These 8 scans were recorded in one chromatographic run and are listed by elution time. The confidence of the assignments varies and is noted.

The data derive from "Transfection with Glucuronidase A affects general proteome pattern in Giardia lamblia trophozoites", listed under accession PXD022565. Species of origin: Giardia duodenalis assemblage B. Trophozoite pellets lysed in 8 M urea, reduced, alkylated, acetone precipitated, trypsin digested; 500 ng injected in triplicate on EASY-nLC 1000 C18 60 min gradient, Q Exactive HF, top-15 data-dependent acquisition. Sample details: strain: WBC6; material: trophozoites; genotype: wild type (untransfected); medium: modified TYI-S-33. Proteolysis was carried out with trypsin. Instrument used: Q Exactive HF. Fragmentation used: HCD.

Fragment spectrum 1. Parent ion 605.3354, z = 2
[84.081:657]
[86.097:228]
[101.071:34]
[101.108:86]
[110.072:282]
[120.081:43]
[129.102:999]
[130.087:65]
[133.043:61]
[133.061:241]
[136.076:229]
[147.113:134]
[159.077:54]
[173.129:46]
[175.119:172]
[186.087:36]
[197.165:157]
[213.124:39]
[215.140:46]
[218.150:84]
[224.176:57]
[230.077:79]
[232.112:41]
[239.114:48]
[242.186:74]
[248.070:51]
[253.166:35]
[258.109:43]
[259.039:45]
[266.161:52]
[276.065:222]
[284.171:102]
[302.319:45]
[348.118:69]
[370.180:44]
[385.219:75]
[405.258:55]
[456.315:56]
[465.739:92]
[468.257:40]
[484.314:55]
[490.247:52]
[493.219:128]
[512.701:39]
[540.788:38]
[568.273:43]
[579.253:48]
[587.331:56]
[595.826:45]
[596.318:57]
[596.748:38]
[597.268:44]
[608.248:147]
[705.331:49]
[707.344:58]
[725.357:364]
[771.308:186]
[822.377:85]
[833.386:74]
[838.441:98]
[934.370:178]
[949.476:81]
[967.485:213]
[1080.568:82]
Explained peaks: 129.102 is y1-H2O, 84.081 is imm K-NH3, 725.357 is y6, 110.072 is imm H, 86.097 is imm L/I, 967.485 is y8, 147.113 is y1, 284.171 is y2, 838.441 is y7, 101.108 is a1, 1080.568 is y9, 949.476 is y8-H2O, 385.219 is y3, 242.186 is b2, 130.087 is y1-NH3, 707.344 is y6-H2O, 224.176 is b2-H2O, 596.318 is prec-NH3(2+), 456.315 is a4, 484.314 is b4, 266.161 is y2-H2O, 579.253 is internal PNETH, 595.826 is prec-H2O(2+), 540.788 is y9(2+)
Match: KIELPNETHK picked at isotope +1
Probability correct: 0.99
Elemental formula: C53H89N15O17 | Theoretical neutral mass: 1207.6561 Da | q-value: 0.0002

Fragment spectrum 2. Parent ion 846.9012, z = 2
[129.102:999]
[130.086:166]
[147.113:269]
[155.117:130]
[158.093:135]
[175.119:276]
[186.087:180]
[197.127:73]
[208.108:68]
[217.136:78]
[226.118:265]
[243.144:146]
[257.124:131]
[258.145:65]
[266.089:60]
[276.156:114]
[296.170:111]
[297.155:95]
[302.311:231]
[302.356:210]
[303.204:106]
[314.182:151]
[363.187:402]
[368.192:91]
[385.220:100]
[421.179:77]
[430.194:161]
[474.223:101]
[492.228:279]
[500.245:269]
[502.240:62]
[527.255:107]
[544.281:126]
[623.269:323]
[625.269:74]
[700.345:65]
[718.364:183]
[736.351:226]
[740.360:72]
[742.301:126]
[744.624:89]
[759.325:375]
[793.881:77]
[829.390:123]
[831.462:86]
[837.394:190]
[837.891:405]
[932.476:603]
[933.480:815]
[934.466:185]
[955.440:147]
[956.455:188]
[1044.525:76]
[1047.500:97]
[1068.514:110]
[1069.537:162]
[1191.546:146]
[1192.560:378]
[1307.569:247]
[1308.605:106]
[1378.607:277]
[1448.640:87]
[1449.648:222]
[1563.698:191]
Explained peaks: 129.102 is y1-H2O, 933.480 is y8 13C, 932.476 is y8, 837.891 is prec-NH3(2+) 13C, 363.187 is y3, 1192.560 is y11 13C, 759.325 is b8, 623.269 is y5, 492.228 is y4, 147.113 is y1, 500.245 is b5, 226.118 is b2-NH3, 736.351 is y6, 1449.648 is y14 13C, 837.394 is prec-NH3(2+), 186.087 is internal NA, 130.086 is y1-NH3, 314.182 is b3, 955.440 is b10, 243.144 is b2, 1191.546 is y11, 158.093 is internal NA-CO, 257.124 is internal NAA, 742.301 is b8-NH3, 276.156 is y2, 296.170 is b3-H2O, 474.223 is y4-H2O, 385.220 is b4, 1047.500 is y9, 297.155 is b3-NH3, 368.192 is b4-NH3, 1448.640 is y14, 197.127 is internal PV, 258.145 is y2-H2O
Match: KNAADGSDPVLMESEK picked at isotope +2
Probability correct: 0.99
Elemental formula: C69H115N19O28S | Theoretical neutral mass: 1689.7880 Da | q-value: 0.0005

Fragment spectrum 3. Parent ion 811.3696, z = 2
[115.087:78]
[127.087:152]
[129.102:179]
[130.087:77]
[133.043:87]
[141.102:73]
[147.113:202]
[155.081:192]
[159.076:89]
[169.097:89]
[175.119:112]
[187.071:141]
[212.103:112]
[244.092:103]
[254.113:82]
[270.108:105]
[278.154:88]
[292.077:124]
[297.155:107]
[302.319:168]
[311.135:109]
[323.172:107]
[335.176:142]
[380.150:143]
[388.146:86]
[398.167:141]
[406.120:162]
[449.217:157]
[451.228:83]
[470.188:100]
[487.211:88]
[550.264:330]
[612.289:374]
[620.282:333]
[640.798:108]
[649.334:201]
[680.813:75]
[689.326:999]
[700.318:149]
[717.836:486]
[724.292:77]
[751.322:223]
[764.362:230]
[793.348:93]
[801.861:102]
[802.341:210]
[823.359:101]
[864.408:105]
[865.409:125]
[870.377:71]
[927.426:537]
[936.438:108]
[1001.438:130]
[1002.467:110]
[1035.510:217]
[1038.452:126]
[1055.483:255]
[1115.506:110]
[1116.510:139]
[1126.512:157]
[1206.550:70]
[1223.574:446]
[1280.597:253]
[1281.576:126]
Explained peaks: 689.326 is y13(2+), 927.426 is y8, 717.836 is y14(2+), 1223.574 is y11, 612.289 is y11(2+), 550.264 is y5, 1055.483 is y9, 1280.597 is y12, 764.362 is y7, 147.113 is y1, 649.334 is y6, 155.081 is internal GP, 129.102 is y1-H2O, 1126.512 is y10, 449.217 is y4, 127.087 is internal GP-CO, 335.176 is y3, 187.071 is b2, 398.167 is b5, 1038.452 is y9-NH3, 212.103 is internal GPG, 640.798 is y12(2+), 297.155 is internal PAQ, 323.172 is internal PGPA, 244.092 is b3, 801.861 is prec-H2O(2+), 169.097 is internal PA, 159.076 is a2, 278.154 is y2, 451.228 is internal PGPAQ, 130.087 is y1-NH3, 680.813 is y13-NH3(2+), 141.102 is internal PA-CO, 1206.550 is y11-NH3
Match: DAGPGPAQYDVTNGMK picked at isotope +1
Probability correct: 0.99
Elemental formula: C68H105N19O25S | Theoretical neutral mass: 1619.7250 Da | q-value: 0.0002

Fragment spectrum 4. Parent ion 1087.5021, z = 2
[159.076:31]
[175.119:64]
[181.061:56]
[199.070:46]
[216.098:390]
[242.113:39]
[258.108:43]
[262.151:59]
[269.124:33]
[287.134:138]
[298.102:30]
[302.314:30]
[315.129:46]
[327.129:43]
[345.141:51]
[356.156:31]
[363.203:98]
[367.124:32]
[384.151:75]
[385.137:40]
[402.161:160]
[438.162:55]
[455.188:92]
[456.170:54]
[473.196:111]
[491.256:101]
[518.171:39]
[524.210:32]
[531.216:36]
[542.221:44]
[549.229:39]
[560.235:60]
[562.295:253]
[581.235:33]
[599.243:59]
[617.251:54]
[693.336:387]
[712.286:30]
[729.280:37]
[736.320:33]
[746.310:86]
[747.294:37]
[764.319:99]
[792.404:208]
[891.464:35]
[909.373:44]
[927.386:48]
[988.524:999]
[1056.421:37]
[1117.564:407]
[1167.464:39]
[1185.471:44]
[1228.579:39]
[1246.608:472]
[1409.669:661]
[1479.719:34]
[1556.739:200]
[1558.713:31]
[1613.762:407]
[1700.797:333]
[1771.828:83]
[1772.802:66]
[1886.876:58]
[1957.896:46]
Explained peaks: 988.524 is y9, 1409.669 is y12, 1246.608 is y11, 1613.762 is y14, 1117.564 is y10, 216.098 is b2, 693.336 is y6, 1700.797 is y15, 562.295 is y5, 792.404 is y7, 1556.739 is y13, 402.161 is b4, 287.134 is b3, 473.196 is b5, 491.256 is y4, 764.319 is b8, 363.203 is y3, 455.188 is b5-H2O, 746.310 is b8-H2O, 1771.828 is y16, 384.151 is b4-H2O, 175.119 is y1, 560.235 is b6, 262.151 is y2, 599.243 is b7-H2O, 1886.876 is y17, 456.170 is b5-NH3, 617.251 is b7, 345.141 is internal ADAS, 927.386 is b9, 315.129 is internal QAD, 199.070 is b2-NH3, 1957.896 is y18, 1185.471 is b11, 909.373 is b9-H2O, 542.221 is b6-H2O, 258.108 is internal ADA, 385.137 is b4-NH3, 1167.464 is b11-H2O, 747.294 is b8-NH3, 1056.421 is b10, 891.464 is y8, 736.320 is a8, 269.124 is b3-H2O, 159.076 is internal AS
Match: SQADASGFYEEPVVMAQTSR picked at isotope +1
Probability correct: 0.99
Elemental formula: C92H141N25O34S | Theoretical neutral mass: 2171.9793 Da | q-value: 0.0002

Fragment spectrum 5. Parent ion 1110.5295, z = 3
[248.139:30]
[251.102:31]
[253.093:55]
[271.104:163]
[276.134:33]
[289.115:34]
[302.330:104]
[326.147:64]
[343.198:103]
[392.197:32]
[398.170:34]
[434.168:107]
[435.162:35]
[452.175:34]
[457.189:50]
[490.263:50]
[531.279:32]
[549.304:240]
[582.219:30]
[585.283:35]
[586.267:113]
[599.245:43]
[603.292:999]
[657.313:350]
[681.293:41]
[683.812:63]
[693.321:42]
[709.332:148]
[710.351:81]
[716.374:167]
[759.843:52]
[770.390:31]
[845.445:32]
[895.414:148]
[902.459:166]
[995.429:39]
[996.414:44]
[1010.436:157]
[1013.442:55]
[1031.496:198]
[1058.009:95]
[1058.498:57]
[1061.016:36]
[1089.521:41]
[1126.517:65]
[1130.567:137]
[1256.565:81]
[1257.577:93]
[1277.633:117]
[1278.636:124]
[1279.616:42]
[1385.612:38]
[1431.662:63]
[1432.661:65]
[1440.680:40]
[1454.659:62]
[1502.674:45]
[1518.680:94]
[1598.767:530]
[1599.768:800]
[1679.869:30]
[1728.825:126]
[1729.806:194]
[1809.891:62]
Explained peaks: 603.292 is b12-H2O(2+), 657.313 is y5, 902.459 is b9, 434.168 is internal GM[Oxidation]QT, 1518.680 is y13, 759.843 is y13(2+), 1089.521 is y9, 845.445 is b8, 770.390 is y6, 1679.869 is b16
Match: PIESHPAIGYGTITQ[Deamidated]LMPGM[Oxidation]QTMSLPPQC[Carbamidomethyl]R picked at isotope +1
Probability correct: 0.25
Alternatives: PIESHPAIGYGTITQLMPGM[Oxidation]QTMSLPPQC[Carbamidomethyl]R picked at isotope +2 (0.10)
The 1 Da shift has two readings: isotope or deamidation.

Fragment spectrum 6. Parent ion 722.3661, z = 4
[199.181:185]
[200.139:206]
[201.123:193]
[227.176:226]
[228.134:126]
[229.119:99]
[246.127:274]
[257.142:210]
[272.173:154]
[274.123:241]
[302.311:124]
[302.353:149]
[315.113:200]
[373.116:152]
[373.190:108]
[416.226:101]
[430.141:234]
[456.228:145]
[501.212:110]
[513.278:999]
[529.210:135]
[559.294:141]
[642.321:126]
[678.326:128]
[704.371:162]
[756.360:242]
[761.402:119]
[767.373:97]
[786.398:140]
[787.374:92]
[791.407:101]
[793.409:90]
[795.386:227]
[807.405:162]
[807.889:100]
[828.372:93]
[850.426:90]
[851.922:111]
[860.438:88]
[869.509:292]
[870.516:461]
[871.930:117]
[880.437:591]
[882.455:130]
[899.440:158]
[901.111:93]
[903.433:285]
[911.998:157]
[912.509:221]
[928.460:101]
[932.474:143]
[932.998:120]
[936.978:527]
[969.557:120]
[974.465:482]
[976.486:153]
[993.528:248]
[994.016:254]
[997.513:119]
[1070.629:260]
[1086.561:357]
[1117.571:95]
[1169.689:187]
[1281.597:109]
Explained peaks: 513.278 is y5, 880.437 is y17(2+), 936.978 is y18(2+), 974.465 is y9, 1086.561 is y20(2+), 903.433 is y8, 993.528 is y19(2+), 756.360 is y7, 430.141 is internal GPC[Carbamidomethyl]D, 795.386 is y15(2+), 227.176 is internal LL, 257.142 is y5(2+), 315.113 is internal GPC[Carbamidomethyl], 199.181 is internal LL-CO, 899.440 is b17(2+), 272.173 is y2, 373.116 is internal PC[Carbamidomethyl]D, 642.321 is y6, 228.134 is internal GIG, 871.930 is y17-NH3(2+), 851.922 is y16(2+), 416.226 is y4, 928.460 is y18-NH3(2+), 793.409 is b15-H2O(2+)
Match: AIGPC[Carbamidomethyl]DVWLLGIGHNGHIAFNEPGSPR picked at isotope +2
Probability correct: 0.99
Elemental formula: C129H194N38O36S | Theoretical neutral mass: 2883.4239 Da | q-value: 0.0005

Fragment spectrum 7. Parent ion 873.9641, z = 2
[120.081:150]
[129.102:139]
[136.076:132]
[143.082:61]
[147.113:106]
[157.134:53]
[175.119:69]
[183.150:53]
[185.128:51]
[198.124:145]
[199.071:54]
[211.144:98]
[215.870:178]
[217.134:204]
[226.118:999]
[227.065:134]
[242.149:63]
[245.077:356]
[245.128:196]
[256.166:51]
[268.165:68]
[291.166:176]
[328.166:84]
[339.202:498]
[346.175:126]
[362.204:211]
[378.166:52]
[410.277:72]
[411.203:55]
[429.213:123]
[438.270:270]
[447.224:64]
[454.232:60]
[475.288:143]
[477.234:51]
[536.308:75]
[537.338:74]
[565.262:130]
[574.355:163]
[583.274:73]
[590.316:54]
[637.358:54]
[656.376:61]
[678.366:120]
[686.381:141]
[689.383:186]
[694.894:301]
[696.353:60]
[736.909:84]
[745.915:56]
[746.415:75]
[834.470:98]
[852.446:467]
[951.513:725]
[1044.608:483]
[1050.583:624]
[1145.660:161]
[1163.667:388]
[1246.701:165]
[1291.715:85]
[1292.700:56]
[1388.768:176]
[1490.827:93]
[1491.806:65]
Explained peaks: 226.118 is internal PQ, 951.513 is y9, 1050.583 is y10, 339.202 is internal LPQ, 852.446 is y8, 1163.667 is y11, 245.077 is b2, 694.894 is y13(2+), 438.270 is internal PQLV, 362.204 is y4, 689.383 is y7, 291.166 is y3, 1388.768 is y13, 574.355 is y6, 1145.660 is y11-H2O, 198.124 is internal PQ-CO, 475.288 is y5, 686.381 is y13-NH3(2+), 129.102 is y1-H2O, 227.065 is b2-H2O, 136.076 is imm Y, 565.262 is b5-H2O, 147.113 is y1, 211.144 is internal LP, 1291.715 is y12, 537.338 is internal PQLVV, 583.274 is b5, 242.149 is internal QL, 454.232 is internal DLPQ, 696.353 is b6, 637.358 is y12-H2O(2+), 183.150 is internal LP-CO, 157.134 is internal LA-CO, 378.166 is internal VYD, 477.234 is internal VVYD, 185.128 is internal LA
Match: EDLPQLVVYDVLAGSK picked at isotope +1
Probability correct: 0.90
Elemental formula: C79H128N18O26 | Theoretical neutral mass: 1744.9247 Da | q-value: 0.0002

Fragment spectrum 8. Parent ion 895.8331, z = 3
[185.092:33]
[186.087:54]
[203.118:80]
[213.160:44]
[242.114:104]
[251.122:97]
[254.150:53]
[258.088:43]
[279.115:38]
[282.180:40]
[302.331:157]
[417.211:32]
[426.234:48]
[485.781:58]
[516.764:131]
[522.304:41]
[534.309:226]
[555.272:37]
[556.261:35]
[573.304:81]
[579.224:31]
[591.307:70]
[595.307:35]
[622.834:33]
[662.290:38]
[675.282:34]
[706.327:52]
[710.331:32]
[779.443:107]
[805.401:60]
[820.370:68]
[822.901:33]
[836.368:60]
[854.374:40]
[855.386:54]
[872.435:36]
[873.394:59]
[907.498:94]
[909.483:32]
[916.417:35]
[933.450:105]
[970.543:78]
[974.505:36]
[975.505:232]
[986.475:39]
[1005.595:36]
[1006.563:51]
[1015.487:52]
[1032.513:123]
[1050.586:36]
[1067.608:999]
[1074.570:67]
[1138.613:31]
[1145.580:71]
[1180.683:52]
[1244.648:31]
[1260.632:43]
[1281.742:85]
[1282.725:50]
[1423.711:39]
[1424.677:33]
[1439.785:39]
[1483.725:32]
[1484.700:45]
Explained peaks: 1067.608 is y9, 534.309 is y9(2+), 1032.513 is b9, 933.450 is b8, 251.122 is a2, 1281.742 is y11, 970.543 is y8, 1145.580 is b10, 820.370 is b7, 485.781 is y8(2+), 186.087 is internal NA, 1015.487 is b9-NH3, 1180.683 is y10, 213.160 is internal IV, 1439.785 is y13, 279.115 is b2, 1050.586 is y9-NH3, 916.417 is b8-NH3, 675.282 is b6-NH3, 579.224 is b5, 1244.648 is b11
Match: FMNADIQIVLVSATLPPEILELTR picked at isotope +2
Probability correct: 0.90
Elemental formula: C122H203N29O36S | Theoretical neutral mass: 2682.4666 Da | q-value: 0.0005